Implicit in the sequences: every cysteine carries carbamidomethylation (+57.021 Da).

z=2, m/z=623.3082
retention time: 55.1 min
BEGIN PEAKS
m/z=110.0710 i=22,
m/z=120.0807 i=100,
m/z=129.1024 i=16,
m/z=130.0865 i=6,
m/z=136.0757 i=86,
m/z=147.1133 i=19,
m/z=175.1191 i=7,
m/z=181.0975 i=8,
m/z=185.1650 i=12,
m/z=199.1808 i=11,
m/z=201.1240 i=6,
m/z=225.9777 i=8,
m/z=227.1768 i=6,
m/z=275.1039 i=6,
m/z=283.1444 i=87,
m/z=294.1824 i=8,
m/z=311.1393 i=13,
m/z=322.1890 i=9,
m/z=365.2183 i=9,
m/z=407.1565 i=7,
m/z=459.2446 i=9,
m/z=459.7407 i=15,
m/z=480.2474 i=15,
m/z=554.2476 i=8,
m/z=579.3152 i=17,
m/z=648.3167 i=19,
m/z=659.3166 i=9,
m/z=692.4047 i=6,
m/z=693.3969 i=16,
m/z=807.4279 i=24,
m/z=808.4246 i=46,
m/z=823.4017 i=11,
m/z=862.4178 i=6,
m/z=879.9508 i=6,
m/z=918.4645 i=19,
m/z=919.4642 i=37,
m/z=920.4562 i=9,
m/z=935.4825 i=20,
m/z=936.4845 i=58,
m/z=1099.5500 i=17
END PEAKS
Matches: {"FYQDIVDAFK": "99%"}
Molecular formula: C60H84N12O17
Residues the ladder does not order: F1-Y2
Annotation: {"imm F": 120.0807, "a2": 283.1444, "imm Y": 136.0757, "y7": 807.4279, "y8": 935.4825, "y1": 147.1133, "y8-NH3": 918.4645, "y5": 579.3152, "y1-H2O": 129.1024, "y4": 480.2474, "b2": 311.1393, "y3": 365.2183, "y8-H2O(2+)": 459.2446, "y2": 294.1824, "int YQD": 407.1565, "y6": 692.4047, "y1-NH3": 130.0865}

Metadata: The sample was obtained from Scophthalmus maximus. Sample conditions: material: liver lipid droplets; time: 48 hours post-injection; treatment: PBS injection (control). The proteins were cleaved with trypsin. The measurements used Q Exactive HF as the mass spectrometer and HCD for fragmentation.